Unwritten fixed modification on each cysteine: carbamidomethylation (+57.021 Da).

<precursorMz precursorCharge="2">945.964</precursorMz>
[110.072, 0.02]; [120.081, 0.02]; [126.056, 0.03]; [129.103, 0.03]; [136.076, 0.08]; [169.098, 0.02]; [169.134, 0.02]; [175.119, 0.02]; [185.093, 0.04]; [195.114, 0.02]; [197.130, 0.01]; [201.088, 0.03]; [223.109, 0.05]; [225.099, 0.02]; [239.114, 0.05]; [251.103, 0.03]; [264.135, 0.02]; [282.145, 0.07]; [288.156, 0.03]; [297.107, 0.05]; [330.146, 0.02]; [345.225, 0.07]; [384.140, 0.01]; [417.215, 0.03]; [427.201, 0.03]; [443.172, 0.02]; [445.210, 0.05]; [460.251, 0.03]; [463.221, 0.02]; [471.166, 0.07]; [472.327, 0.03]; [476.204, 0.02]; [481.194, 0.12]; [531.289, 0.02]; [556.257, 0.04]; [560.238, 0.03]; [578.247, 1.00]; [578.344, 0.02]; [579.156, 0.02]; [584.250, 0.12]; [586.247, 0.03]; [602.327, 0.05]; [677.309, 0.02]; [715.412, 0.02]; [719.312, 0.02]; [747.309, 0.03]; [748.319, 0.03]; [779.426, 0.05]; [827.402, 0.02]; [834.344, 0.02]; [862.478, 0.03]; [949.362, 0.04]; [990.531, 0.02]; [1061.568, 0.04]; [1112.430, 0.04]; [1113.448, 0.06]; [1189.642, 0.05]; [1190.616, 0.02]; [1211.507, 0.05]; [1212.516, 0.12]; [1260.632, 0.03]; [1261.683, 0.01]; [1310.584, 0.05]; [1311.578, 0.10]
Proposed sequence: EAVDDTAGAAQFIAAN(+0.98)GLR (0.90)
Mods: deamidation on N16 | Formula: C80H127N23O30 | Intensity explained: 14% | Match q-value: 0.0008 | Stretches of unproven order: E1-A2, V3-A7, G8-A9, G17-L18
Labelled peaks: 120.081 is F immonium, 175.119 is y1, 201.088 is b2, 282.145 is b3-18, 345.225 is y3, 460.251 is y4, 531.289 is y5, 602.327 is y6, 715.412 is y7, 862.478 is y8, 990.531 is y9, 1061.568 is y10, 1189.642 is y12

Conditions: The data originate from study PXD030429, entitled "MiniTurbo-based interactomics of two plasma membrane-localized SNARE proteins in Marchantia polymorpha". Sample from Marchantia polymorpha. The proteins underwent trypsin digestion. Tandem mass spectra were obtained on Q Exactive by means of HCD fragmentation.